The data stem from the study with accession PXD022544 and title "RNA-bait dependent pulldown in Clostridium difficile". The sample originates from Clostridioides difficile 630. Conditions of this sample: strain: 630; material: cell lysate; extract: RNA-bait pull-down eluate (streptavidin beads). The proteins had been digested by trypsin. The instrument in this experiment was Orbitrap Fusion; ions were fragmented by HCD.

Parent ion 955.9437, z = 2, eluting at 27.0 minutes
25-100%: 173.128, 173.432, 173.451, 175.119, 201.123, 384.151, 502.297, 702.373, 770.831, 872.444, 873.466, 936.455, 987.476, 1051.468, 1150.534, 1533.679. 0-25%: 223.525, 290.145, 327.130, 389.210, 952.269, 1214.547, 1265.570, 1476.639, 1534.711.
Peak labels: a(2) at 173.13 | y(1) at 175.12 | b(2) at 201.12 | y(2) at 290.15 | int PND at 327.13 | int GPND at 384.15 | y(3) at 389.21 | y(4) at 502.30 | y(6) at 702.37 | y(13)^2+ at 770.83 | y(8)-CH4SO at 872.44 | y(8) at 936.46 | y(9)-CH4SO at 987.48 | y(9) at 1051.47 | y(10)-CH4SO at 1150.53 | y(10) at 1214.55 | y(14)-CH4SO at 1533.68
Best hit: TVIGPNDYDSM[Oxidation]AEIVDR
Confidence in the match: 99%
Precursor error: +0.0 ppm
Share of listed intensity explained: 69%
Order not shown by the fragments: T1-V2, I3-G4, P5-D7, S10-M11, A12-E13